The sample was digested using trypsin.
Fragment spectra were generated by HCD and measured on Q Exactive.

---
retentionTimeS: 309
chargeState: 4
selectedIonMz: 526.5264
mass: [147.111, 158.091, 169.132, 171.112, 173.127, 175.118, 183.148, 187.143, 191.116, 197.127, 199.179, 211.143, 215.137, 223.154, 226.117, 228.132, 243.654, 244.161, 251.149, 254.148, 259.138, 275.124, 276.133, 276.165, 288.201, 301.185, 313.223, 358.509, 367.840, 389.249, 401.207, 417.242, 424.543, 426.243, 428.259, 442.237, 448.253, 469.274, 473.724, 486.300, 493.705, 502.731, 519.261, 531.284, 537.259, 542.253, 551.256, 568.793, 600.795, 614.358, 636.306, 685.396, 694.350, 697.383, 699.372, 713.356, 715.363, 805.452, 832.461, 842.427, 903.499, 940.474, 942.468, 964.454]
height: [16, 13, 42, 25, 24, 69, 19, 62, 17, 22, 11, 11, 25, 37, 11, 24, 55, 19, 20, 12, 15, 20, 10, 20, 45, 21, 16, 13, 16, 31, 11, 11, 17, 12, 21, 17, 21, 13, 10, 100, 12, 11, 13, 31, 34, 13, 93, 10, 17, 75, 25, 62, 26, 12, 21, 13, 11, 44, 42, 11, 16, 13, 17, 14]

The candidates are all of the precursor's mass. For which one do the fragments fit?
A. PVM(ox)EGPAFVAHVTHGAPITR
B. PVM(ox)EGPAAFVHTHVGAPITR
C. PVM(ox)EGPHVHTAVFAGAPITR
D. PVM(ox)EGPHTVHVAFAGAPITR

D
Per candidate, the matched b and y ions number 8 for A, 7 for B, 13 for C and 16 for D.

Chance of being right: 90%
Could also be: PVMEGP(ox)HTVHVAFAGAPITR - 5%
Fragment ions, assuming the first:
y4: 486.300
b10(2+): 551.256
y6: 614.358
y1: 175.118
y7: 685.396
int IT-CO: 187.143
y4(2+): 243.654
a2: 169.132
y8: 832.461
y3: 389.249
b12(2+): 636.306
int IT: 215.137
int VA: 171.112
b2: 197.127
y2: 276.165
int PI-CO: 183.148
b11(2+): 600.795
b12(3+): 424.543
y9: 903.499
b10(3+): 367.840
y2-NH3: 259.138
b9: 964.454
y4-NH3: 469.274
b10-H2O(2+): 542.253
y1-NH3: 158.091
int PI: 211.143
int GAP: 226.117
int FAG: 276.133
b9-H2O(2+): 473.724